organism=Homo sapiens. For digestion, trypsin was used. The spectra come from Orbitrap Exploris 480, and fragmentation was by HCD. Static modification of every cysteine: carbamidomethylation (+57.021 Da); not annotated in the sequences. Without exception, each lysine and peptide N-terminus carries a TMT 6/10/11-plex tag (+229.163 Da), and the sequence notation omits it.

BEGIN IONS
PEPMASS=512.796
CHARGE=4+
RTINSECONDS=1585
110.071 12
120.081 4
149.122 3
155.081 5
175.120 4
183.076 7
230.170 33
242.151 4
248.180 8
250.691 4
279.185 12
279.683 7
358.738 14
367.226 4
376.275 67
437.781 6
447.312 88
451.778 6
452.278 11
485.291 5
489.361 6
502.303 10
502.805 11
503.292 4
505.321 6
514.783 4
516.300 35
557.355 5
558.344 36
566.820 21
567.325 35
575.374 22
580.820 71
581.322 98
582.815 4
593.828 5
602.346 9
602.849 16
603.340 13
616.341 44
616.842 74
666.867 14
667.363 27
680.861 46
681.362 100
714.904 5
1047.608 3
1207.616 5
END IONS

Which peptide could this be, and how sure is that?
- KEWEEAELQAK: 0.99

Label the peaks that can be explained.
376.275: y1 +K, 447.312: y2 +A, 575.374: y3 +Q, 358.738: b2²⁺ +KE, 451.778: b3²⁺ +W, 516.300: b4²⁺ +E, 580.820: b5²⁺ +E, 616.341: b6²⁺ +A, 680.861: b7²⁺ +E, 558.344: y3-NH3, 242.151: internal-LQ, 230.170: cleaved tag, 581.322: b5²⁺ 13C

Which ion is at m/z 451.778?
m/z 451.778 corresponds to b3²⁺, i.e. the first 3 residues (KEW), charge 2+.

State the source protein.
Amyloid beta precursor like protein 2 (APLP2, Q06481), residues 410 to 420.

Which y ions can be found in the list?
y1, y2 and y3.

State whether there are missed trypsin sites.
1 skipped, after K1.